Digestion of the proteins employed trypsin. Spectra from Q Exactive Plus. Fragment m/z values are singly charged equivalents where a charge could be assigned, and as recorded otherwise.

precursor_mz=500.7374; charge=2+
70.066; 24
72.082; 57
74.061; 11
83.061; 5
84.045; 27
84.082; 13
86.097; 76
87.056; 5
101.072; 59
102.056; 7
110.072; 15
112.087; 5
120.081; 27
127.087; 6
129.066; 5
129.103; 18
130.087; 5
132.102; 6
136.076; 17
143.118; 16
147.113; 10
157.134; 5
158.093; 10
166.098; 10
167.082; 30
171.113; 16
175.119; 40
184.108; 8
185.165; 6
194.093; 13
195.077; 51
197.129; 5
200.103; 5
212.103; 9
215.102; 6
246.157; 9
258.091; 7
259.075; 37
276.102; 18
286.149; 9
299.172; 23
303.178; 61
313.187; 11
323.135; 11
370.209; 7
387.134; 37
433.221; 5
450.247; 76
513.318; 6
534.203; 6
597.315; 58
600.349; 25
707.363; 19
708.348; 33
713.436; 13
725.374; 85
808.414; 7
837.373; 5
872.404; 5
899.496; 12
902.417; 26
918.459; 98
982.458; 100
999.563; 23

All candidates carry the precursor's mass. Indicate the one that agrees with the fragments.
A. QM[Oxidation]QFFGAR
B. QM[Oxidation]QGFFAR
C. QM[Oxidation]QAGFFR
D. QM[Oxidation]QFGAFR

A fits best.

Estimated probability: 0.99
Annotated peaks: 725.374 y6; 450.247 y4; 303.178 y3; 101.072 a1; 597.315 y5; 175.119 y1; 259.075 b2-NH3; 387.134 b3-NH3; 708.348 y6-NH3; 84.045 imm Q-NH3; 120.081 imm F; 276.102 b2; 158.093 y1-NH3; 286.149 y3-NH3; 212.103 b2-CH4SO; 246.157 y2; 258.091 b2-H2O; 808.414 y7-CH4SO; 534.203 b4-NH3; 433.221 y4-NH3; 872.404 y7; 112.087 imm R-NH3